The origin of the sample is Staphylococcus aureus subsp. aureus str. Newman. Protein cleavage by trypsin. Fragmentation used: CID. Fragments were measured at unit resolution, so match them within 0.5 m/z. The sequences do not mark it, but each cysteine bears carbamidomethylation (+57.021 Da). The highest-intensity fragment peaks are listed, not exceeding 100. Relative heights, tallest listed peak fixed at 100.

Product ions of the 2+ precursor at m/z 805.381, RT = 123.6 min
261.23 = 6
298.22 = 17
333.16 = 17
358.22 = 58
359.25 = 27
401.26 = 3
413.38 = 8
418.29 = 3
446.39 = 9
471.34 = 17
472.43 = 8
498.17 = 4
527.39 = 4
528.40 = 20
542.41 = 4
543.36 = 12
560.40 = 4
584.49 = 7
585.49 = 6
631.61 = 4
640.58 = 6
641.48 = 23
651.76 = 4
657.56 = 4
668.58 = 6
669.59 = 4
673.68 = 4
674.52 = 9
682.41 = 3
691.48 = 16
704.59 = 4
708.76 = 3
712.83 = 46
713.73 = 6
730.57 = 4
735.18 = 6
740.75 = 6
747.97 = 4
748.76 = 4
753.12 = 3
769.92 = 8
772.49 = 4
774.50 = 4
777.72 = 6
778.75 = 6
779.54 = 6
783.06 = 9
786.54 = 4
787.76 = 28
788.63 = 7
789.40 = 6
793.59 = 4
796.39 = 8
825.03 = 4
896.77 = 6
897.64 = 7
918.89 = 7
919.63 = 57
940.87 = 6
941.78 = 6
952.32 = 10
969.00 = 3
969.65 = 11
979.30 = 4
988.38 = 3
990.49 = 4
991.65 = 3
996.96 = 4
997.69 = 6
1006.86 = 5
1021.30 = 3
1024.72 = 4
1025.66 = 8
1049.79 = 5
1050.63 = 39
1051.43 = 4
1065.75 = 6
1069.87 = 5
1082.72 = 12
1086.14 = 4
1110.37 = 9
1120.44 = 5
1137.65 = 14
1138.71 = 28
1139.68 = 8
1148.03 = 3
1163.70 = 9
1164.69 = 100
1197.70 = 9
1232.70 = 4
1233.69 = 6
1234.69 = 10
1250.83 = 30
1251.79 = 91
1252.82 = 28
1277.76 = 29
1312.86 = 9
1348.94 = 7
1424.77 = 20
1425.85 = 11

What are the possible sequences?
GQFINMDYLDDIR[+10.0083]
Certainty: 99%
Next best: -

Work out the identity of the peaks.
| m/z | ion |
|---|---|
| 298.22 | y2 |
| 413.38 | y3 |
| 528.40 | y4 |
| 641.48 | y5 |
| 919.63 | y7 |
| 1050.63 | y8 |
| 1164.69 | y9 |
| 1277.76 | y10 |
| 1424.77 | y11 |
| 712.83 | y11^2 |
| 333.16 | b3 |
| 446.39 | b4 |
| 560.40 | b5 |
| 691.48 | b6 |
| 969.65 | b8 |
| 1082.72 | b9 |
| 1197.70 | b10 |
| 786.54 | y6-H2O |
| 542.41 | b5-H2O |
| 543.36 | b5-NH3 |
| 674.52 | b6-NH3 |

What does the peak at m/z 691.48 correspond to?
m/z 691.48 represents b6, namely the first 6 residues (GQFINM), charge 1+.

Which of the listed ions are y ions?
y2, y3, y4, y5, y7, y8, y9, y10 and y11.